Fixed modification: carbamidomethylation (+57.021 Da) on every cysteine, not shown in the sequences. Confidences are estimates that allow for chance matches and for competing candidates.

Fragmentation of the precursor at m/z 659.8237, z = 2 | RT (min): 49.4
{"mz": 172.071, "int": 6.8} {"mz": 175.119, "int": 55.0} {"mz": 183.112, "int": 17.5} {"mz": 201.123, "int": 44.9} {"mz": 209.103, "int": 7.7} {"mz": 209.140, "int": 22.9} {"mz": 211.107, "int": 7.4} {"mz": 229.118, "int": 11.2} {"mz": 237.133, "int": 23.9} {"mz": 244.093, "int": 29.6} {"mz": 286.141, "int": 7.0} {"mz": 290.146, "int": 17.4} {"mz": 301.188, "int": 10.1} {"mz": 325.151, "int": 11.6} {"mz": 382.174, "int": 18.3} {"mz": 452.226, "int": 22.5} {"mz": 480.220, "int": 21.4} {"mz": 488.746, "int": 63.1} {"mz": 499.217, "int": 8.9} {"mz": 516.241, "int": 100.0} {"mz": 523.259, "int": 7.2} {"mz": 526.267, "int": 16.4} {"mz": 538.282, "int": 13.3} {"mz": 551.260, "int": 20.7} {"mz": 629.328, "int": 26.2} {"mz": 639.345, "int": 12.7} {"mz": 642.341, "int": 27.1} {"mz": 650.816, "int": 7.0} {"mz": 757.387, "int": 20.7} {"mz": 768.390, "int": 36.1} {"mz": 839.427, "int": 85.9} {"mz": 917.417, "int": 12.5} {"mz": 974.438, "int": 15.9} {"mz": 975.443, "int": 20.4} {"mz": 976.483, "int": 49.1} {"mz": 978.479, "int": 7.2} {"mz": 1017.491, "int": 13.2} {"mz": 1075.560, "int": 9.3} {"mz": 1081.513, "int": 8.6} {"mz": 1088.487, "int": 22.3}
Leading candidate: GGEVHAEISYTR
Confidence: 0.99
Mods: none
Monoisotopic mass: 1317.6313 Da
Precursor error: +1.2 ppm
Matched intensity: 64%
Bond coverage: 7 of 11
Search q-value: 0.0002
Protein: Pyruvate carboxylase c-terminal domain (pycA, O67484)
Species: Aquifex aeolicus
Order taken from the database: G1-E3, S9-T11
Identified fragments:
ion	m/z
y1	175.119
IS-H2O internal	183.112
IS internal	201.123
HA internal	209.103
VH-CO internal	209.140
EV-H2O internal	211.107
EV internal	229.118
VH internal	237.133
b3	244.093
GEV internal	286.141
b4-H2O	325.151
a5	452.226
b5	480.220
y8++	488.746
a6	523.259
y4	526.267
y9++	538.282
b6	551.260
y5	639.345
prec-H2O++	650.816
y6	768.390
y7	839.427
y8	976.483
y9	1075.560

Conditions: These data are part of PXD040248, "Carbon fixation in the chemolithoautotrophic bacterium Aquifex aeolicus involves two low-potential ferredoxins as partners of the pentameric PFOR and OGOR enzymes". This sample is of Aquifex aeolicus origin. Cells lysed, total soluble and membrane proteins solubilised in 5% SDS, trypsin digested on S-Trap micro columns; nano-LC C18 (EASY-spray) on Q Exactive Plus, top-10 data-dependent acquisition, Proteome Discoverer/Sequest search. Sample conditions: strain: VF5; material: cells; medium: SME mineral medium with thiosulfate under H2/CO2; time: late exponential phase; extract: total protein extract (5% SDS), S-Trap digestion. The digest was prepared with trypsin. Spectra were acquired by HCD fragmentation.